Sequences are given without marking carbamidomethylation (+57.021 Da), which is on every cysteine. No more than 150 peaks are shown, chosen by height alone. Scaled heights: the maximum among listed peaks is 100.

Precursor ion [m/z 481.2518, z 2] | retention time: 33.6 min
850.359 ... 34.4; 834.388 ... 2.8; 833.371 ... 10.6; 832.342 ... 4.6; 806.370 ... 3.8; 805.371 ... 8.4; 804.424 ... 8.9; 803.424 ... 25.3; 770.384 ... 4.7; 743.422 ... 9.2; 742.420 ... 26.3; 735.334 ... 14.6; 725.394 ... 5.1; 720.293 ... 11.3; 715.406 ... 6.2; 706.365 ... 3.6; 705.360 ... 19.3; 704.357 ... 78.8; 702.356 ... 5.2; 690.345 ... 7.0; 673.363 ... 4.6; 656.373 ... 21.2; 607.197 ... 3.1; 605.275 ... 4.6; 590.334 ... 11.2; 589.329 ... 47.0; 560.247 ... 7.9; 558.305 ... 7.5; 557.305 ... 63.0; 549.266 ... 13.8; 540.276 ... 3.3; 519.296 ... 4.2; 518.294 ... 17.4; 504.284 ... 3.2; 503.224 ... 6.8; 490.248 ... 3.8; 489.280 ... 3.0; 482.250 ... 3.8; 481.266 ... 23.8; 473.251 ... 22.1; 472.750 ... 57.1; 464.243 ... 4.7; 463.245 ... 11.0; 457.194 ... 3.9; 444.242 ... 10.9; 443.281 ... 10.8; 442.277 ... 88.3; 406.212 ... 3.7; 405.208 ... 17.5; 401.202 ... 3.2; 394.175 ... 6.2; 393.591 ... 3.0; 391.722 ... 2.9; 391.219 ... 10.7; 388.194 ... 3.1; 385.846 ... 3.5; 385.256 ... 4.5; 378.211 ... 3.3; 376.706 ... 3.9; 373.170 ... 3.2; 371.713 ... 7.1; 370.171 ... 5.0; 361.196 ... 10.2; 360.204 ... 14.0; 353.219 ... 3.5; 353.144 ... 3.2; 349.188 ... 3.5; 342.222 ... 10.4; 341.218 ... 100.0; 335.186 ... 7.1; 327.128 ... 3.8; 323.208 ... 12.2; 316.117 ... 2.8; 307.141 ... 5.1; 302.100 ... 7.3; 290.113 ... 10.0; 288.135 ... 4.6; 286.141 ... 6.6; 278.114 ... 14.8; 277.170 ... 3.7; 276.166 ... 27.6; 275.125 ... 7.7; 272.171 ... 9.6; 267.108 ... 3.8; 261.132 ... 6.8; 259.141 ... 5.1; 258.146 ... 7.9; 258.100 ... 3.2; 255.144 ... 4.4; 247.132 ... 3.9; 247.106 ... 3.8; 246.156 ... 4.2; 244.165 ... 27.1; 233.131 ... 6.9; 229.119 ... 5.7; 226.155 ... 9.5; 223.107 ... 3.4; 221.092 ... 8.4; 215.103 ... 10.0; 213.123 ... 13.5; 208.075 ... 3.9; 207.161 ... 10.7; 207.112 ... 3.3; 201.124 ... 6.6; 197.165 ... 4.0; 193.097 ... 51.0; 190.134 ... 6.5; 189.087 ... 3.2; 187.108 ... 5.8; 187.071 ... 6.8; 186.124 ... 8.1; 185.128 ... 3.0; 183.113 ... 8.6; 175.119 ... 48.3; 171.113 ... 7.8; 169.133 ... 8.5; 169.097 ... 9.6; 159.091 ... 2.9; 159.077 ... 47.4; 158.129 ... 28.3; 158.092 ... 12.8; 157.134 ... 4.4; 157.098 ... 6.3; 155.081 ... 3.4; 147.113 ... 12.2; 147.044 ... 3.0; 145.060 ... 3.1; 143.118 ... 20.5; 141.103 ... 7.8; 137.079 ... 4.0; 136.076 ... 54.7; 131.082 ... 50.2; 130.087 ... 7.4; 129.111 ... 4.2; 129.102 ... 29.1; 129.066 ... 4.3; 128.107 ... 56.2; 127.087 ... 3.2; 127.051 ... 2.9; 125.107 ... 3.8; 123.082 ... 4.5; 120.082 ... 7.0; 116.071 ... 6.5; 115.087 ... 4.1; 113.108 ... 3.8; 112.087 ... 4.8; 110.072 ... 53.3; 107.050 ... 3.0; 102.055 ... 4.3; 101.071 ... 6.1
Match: SAVN(+0.98)AIETR
Confidence: 99%
Lower-ranked matches: none
Theoretical neutral mass: 960.4876 Da; Cleavages seen: 7 of 8; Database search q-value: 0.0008; Order taken from the database: S1-A2
What each peak is:
imm. E	102.06
imm. R-17	112.09
a2	131.08
y1-17	158.09
b2	159.08
y1	175.12
b3	258.15
y2-17	259.14
y2	276.17
y2 iso1	277.17
int. AVN(+0.98)	286.14
b4	373.17
y3	405.21
y3 iso1	406.21
y4	518.29
y4 iso1	519.30
y5	589.33
y5 iso1	590.33
y6	704.36
y6 iso1	705.36
y6 iso2	706.37
y7	803.42
y7 iso1	804.42

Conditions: The digest was prepared with trypsin. Instrument: Q Exactive HF (fragmentation by HCD).